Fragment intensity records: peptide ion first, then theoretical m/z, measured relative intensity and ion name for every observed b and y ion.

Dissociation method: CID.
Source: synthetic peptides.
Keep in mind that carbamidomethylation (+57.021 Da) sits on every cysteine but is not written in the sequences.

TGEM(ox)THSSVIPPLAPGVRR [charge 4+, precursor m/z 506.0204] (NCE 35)
159.076:1 [b2+]
166.114:1 [y2++]
175.119:1 [y1+]
195.459:1 [y5+++]
219.138:1 [y6+++]
244.159:1 [y4++]
256.833:1 [y7+++]
288.119:1 [b3+]
289.184:2 [y8+++]
292.685:3 [y5++]
321.535:33 [y9+++]
328.204:2 [y6++]
331.220:1 [y2+]
337.134:2 [b6++]
359.229:2 [y10+++]
380.650:2 [b7++]
384.746:2 [y7++]
392.252:1 [y11+++]
421.263:1 [y12+++]
424.166:2 [b8++]
430.288:1 [y3+]
433.272:18 [y8++]
435.154:1 [b4+]
450.273:2 [y13+++]
473.700:7 [b9++]
481.798:100 [y9++]
487.310:2 [y4+]
495.960:1 [y14+++]
529.642:1 [y15+++]
530.242:8 [b10++]
536.202:1 [b5+]
538.340:13 [y10++]
578.654:10 [y16+++]
578.769:10 [b11++]
584.363:3 [y5+]
587.875:6 [y11++]
616.321:9 [b18+++]
621.668:17 [y17+++]
627.295:1 [b12++]
631.391:4 [y12++]
640.676:14 [y18+++]
655.400:1 [y6+]
673.261:2 [b6+]
674.907:4 [y13++]
683.837:1 [b13++]
719.356:1 [b14++]
743.436:1 [y14++]
760.293:1 [b7+]
768.484:1 [y7+]
793.960:1 [y15++]
796.393:1 [b16++]
847.325:1 [b8+]
865.537:1 [y8+]
867.478:1 [y16++]
923.978:1 [b18++]
931.999:1 [y17++]
946.393:7 [b9+]
960.510:1 [y18++]
962.589:1 [y9+]
1059.478:3 [b10+]
1075.673:1 [y10+]
1156.530:1 [b11+]
1174.742:1 [y11+]

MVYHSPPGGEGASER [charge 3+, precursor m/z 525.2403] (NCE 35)
175.119:1 [y1+]
196.100:1 [y3++]
231.116:8 [b2+]
260.130:2 [y5++]
304.162:3 [y2+]
309.639:1 [b5++]
324.651:2 [y6++]
353.162:5 [y7++]
358.165:3 [b6++]
391.194:21 [y3+]
394.180:1 [b3+]
406.692:4 [b7++]
430.199:15 [y9++]
435.202:6 [b8++]
462.231:14 [y4+]
463.713:10 [b9++]
478.725:15 [y10++]
519.252:100 [y5+]
522.241:1 [y11++]
528.234:1 [b10++]
531.238:1 [b4+]
556.745:18 [b11++]
590.771:1 [y12++]
592.264:21 [b12++]
618.270:6 [b5+]
635.780:1 [b13++]
648.295:5 [y6+]
672.302:49 [y13++]
700.301:2 [b14++]
705.316:4 [y7+]
715.323:9 [b6+]
721.837:17 [y14++]
762.338:10 [y8+]
812.376:1 [b7+]
859.390:4 [y9+]
869.397:7 [b8+]
926.419:5 [b9+]
956.443:2 [y10+]
1043.475:1 [y11+]
1055.462:2 [b10+]
1112.483:1 [b11+]
1183.520:1 [b12+]

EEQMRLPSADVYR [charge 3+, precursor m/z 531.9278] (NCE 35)
175.119:7 [y1+]
219.129:1 [y3++]
259.092:5 [b2+]
276.642:6 [y4++]
312.161:6 [y5++]
338.182:18 [y2+]
355.677:1 [y6++]
387.151:3 [b3+]
394.192:5 [b6++]
404.203:100 [y7++]
437.251:23 [y3+]
442.718:6 [b7++]
460.745:20 [y8++]
486.234:23 [b8++]
518.192:3 [b4+]
521.753:10 [b9++]
538.796:77 [y9++]
552.278:36 [y4+]
579.266:4 [b10++]
604.316:58 [y10++]
623.315:30 [y5+]
628.801:2 [b11++]
668.346:47 [y11++]
674.293:4 [b5+]
710.332:30 [b12++]
710.347:30 [y6+]
732.867:3 [y12++]
787.377:6 [b6+]
807.400:87 [y7+]
884.429:2 [b7+]
920.484:4 [y8+]

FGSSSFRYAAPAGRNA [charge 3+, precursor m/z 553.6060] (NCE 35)
204.098:1 [y2+]
205.097:2 [b2+]
209.114:1 [y4++]
244.632:1 [y5++]
292.129:2 [b3+]
293.159:74 [y6++]
328.677:11 [y7++]
360.199:1 [y3+]
364.196:1 [y8++]
379.161:1 [b4+]
385.185:1 [b7++]
417.220:18 [y4+]
466.193:2 [b5+]
466.717:2 [b8++]
488.258:21 [y5+]
523.778:18 [y10++]
537.754:27 [b10++]
585.310:100 [y6+]
586.280:33 [b11++]
597.312:5 [y11++]
613.262:1 [b6+]
621.799:8 [b12++]
640.828:8 [y12++]
650.309:1 [b13++]
656.347:14 [y7+]
684.344:8 [y13++]
727.860:17 [y14++]
728.360:13 [b14++]
756.371:7 [y15++]
769.363:1 [b7+]
785.381:4 [b15++]
890.448:1 [y9+]
932.426:1 [b8+]
1003.463:5 [b9+]
1046.549:1 [y10+]
1074.500:31 [b10+]

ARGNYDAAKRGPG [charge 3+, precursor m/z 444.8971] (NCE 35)
143.087:1 [b3++]
173.092:1 [y2+]
200.109:1 [b4++]
228.146:1 [b2+]
230.114:2 [y3+]
257.658:4 [y5++]
281.640:1 [b5++]
285.167:1 [b3+]
293.177:15 [y6++]
328.696:100 [y7++]
339.154:5 [b6++]
374.672:4 [b7++]
386.209:13 [y8++]
386.215:13 [y4+]
399.210:5 [b4+]
410.191:1 [b8++]
467.741:1 [y9++]
474.238:1 [b9++]
514.310:20 [y5+]
552.289:3 [b10++]
553.273:10 [y11++]
562.273:6 [b5+]
580.800:3 [b11++]
585.347:17 [y6+]
629.326:1 [b12++]
631.323:1 [y12++]
656.384:9 [y7+]
677.300:48 [b6+]
748.337:8 [b7+]
771.411:1 [y8+]
819.374:3 [b8+]
934.474:1 [y9+]
947.469:1 [b9+]
1048.517:1 [y10+]

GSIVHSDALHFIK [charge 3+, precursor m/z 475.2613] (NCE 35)
145.061:2 [b2+]
147.113:3 [y1+]
204.136:1 [y3++]
247.640:1 [b5++]
258.145:9 [b3+]
260.197:3 [y2+]
272.666:16 [y4++]
291.156:1 [b6++]
329.208:9 [y5++]
348.669:1 [b7++]
357.213:6 [b4+]
364.726:32 [y6++]
384.188:2 [b8++]
407.265:14 [y3+]
422.240:4 [y7++]
440.730:2 [b9++]
465.756:16 [y8++]
494.272:7 [b5+]
509.259:15 [b10++]
544.324:27 [y4+]
582.793:26 [b11++]
639.336:23 [b12++]
640.362:100 [y11++]
657.408:6 [y5+]
696.331:15 [b7+]
728.445:5 [y6+]
767.368:9 [b8+]
843.472:3 [y7+]
880.452:6 [b9+]
930.504:13 [y8+]
1017.511:1 [b10+]
1067.563:1 [y9+]
1164.580:1 [b11+]
1166.632:1 [y10+]

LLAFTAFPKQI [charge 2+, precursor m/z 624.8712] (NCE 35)
227.175:17 [b2+]
260.160:7 [y2+]
298.213:13 [b3+]
352.211:1 [y6++]
388.255:10 [y3+]
445.281:9 [b4+]
476.269:2 [y8++]
485.308:100 [y4+]
495.295:1 [b9++]
511.787:5 [y9++]
546.329:13 [b5+]
559.324:54 [b10++]
568.329:3 [y10++]
617.366:17 [b6+]
632.377:30 [y5+]
703.414:34 [y6+]
764.434:61 [b7+]
804.461:37 [y7+]
861.487:4 [b8+]
951.530:24 [y8+]
989.582:33 [b9+]
1022.567:43 [y9+]
1117.641:31 [b10+]
1135.651:3 [y10+]

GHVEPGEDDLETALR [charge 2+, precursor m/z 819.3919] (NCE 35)
288.203:5 [y2+]
294.156:13 [b3+]
359.240:4 [y3+]
409.224:1 [y7++]
411.175:1 [b8++]
423.199:34 [b4+]
460.288:4 [y4+]
520.251:2 [b5+]
525.230:1 [b10++]
531.259:3 [y9++]
577.273:1 [b6+]
589.330:4 [y5+]
608.296:12 [y11++]
640.276:2 [b12++]
702.414:12 [y6+]
706.315:3 [b7+]
722.352:5 [y13++]
732.336:2 [b14++]
790.881:12 [y14++]
817.441:1 [y7+]
932.468:7 [y8+]
936.369:10 [b9+]
1049.453:4 [b10+]
1061.511:4 [y9+]
1118.532:7 [y10+]
1178.496:4 [b11+]
1215.585:100 [y11+]
1279.544:1 [b12+]
1344.628:22 [y12+]
1350.581:1 [b13+]
1443.696:15 [y13+]
1463.665:2 [b14+]

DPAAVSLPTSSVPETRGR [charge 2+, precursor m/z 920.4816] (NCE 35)
284.124:5 [b3+]
355.161:13 [b4+]
388.242:2 [y3+]
454.230:16 [b5+]
489.289:79 [y4+]
494.762:1 [y9++]
541.262:10 [b6+]
545.286:1 [y10++]
593.812:35 [y11++]
618.332:5 [y5+]
650.354:11 [y12++]
654.346:13 [b7+]
693.870:27 [y13++]
715.385:56 [y6+]
743.405:20 [y14++]
751.398:1 [b8+]
814.442:97 [y16++]
814.453:97 [y7+]
833.426:7 [b17++]
852.446:1 [b9+]
862.968:35 [y17++]
901.485:9 [y8+]
939.478:3 [b10+]
988.517:11 [y9+]
1026.510:4 [b11+]
1089.565:9 [y10+]
1125.579:12 [b12+]
1186.617:100 [y11+]
1222.631:1 [b13+]
1299.702:9 [y12+]
1351.674:10 [b14+]
1386.734:19 [y13+]
1452.722:1 [b15+]
1485.802:3 [y14+]
1556.839:2 [y15+]
1608.823:5 [b16+]
1627.876:1 [y16+]
1665.844:6 [b17+]

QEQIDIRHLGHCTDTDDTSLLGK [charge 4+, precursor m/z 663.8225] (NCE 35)
204.134:1 [y2+]
215.655:1 [y4++]
258.108:1 [b2+]
259.171:1 [y5++]
309.695:1 [y6++]
317.218:1 [y3+]
367.208:1 [y7++]
386.167:1 [b3+]
424.722:1 [y8++]
430.302:1 [y4+]
442.235:1 [b7++]
443.234:1 [b11+++]
475.245:1 [y9++]
488.221:1 [y13+++]
499.251:1 [b4+]
517.334:4 [y5+]
544.923:1 [y15+++]
567.307:1 [b9++]
568.602:2 [b14+++]
583.283:1 [y11++]
590.609:3 [y16+++]
602.285:2 [b15+++]
614.278:6 [b5+]
618.382:4 [y6+]
640.627:1 [b16+++]
642.643:3 [y17+++]
678.969:1 [b17+++]
680.337:100 [y18+++]
712.652:2 [b18+++]
718.680:3 [y19+++]
731.828:1 [y13++]
733.409:5 [y7+]
741.663:1 [b19+++]
744.362:1 [b12++]
756.374:3 [y20+++]
760.338:1 [y14++]
779.357:1 [b20+++]
799.061:7 [y21+++]
816.880:1 [y15++]
817.052:1 [b21+++]
842.075:1 [y22+++]
848.436:4 [y8+]
852.400:1 [b14++]
885.410:2 [y16++]
902.923:1 [b15++]
949.484:5 [y9+]
960.437:1 [b16++]
963.460:1 [y17++]
1017.950:1 [b17++]
1020.002:1 [y18++]
1064.511:4 [y10+]
1068.474:1 [b18++]
1077.516:1 [y19++]
1111.990:1 [b19++]
1165.558:2 [y11+]
1168.532:1 [b20++]
1190.628:1 [b10+]
1325.589:1 [y12+]
1327.687:1 [b11+]

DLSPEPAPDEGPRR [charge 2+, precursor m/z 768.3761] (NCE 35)
229.118:1 [b2+]
316.150:1 [b3+]
331.220:1 [y2+]
413.712:1 [y7++]
428.273:1 [y3+]
449.230:1 [y8++]
485.294:9 [y4+]
497.757:28 [y9++]
542.246:1 [b5+]
562.278:1 [y10++]
610.805:10 [y11++]
614.337:28 [y5+]
639.298:1 [b6+]
654.321:7 [y12++]
681.320:1 [b13++]
710.863:100 [y13++]
729.364:1 [y6+]
807.388:3 [b8+]
826.417:2 [y7+]
897.454:1 [y8+]
922.415:7 [b9+]
994.506:3 [y9+]
1051.458:2 [b10+]
1108.479:1 [b11+]
1123.549:1 [y10+]
1205.532:1 [b12+]
1220.602:1 [y11+]
1361.633:2 [b13+]

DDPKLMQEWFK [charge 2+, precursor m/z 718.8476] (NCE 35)
231.061:1 [b2+]
294.181:1 [y2+]
328.114:1 [b3+]
350.670:1 [b6++]
369.184:1 [y5++]
456.209:1 [b4+]
479.221:1 [b8++]
480.261:2 [y3+]
491.247:1 [y7++]
555.294:1 [y8++]
569.293:1 [b5+]
572.261:1 [b9++]
603.821:100 [y9++]
609.303:1 [y4+]
645.795:1 [b10++]
661.334:4 [y10++]
700.333:1 [b6+]
737.362:1 [y5+]
828.392:1 [b7+]
868.402:5 [y6+]
957.435:1 [b8+]
981.486:8 [y7+]
1109.581:1 [y8+]
1143.514:1 [b9+]
1206.634:1 [y9+]
1290.582:1 [b10+]

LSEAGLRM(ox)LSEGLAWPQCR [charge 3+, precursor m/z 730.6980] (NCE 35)
330.166:1 [b3+]
335.150:4 [y2+]
373.674:9 [y5++]
401.203:1 [b4+]
409.192:3 [y6++]
458.225:2 [b5+]
463.208:3 [y3+]
465.734:2 [y7++]
494.245:1 [y8++]
494.268:1 [b9++]
537.784:3 [b10++]
558.766:2 [y9++]
560.261:100 [y4+]
571.309:2 [b6+]
602.282:7 [y10++]
602.306:7 [b11++]
630.816:18 [b12++]
658.824:12 [y11++]
687.358:42 [b13++]
722.877:28 [b14++]
727.410:1 [b7+]
746.340:70 [y5+]
815.917:99 [b15++]
817.377:35 [y6+]
864.443:8 [b16++]
866.935:4 [y14++]
874.445:4 [b8+]
895.445:7 [y15++]
928.472:15 [b17++]
930.461:8 [y7+]
930.964:8 [y16++]
987.483:10 [y8+]
987.529:10 [b9+]
995.485:8 [y17++]
1008.487:6 [b18++]
1039.001:2 [y18++]
1074.561:1 [b10+]
1116.526:2 [y9+]
1203.557:3 [y10+]
1203.604:3 [b11+]
1260.625:2 [b12+]
1373.709:3 [b13+]
1444.746:6 [b14+]
1630.826:1 [b15+]

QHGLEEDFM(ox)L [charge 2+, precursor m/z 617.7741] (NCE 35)
266.125:1 [b2+]
279.137:14 [y2+]
283.140:1 [b5++]
323.146:1 [b3+]
405.175:1 [b7++]
426.206:9 [y3+]
436.230:2 [b4+]
478.709:9 [b8++]
541.233:7 [y4+]
552.227:100 [b9++]
565.273:6 [b5+]
670.275:5 [y5+]
694.315:8 [b6+]
799.318:3 [y6+]
809.342:6 [b7+]
912.402:1 [y7+]
956.411:29 [b8+]
969.423:2 [y8+]
1103.446:3 [b9+]
1106.482:1 [y9+]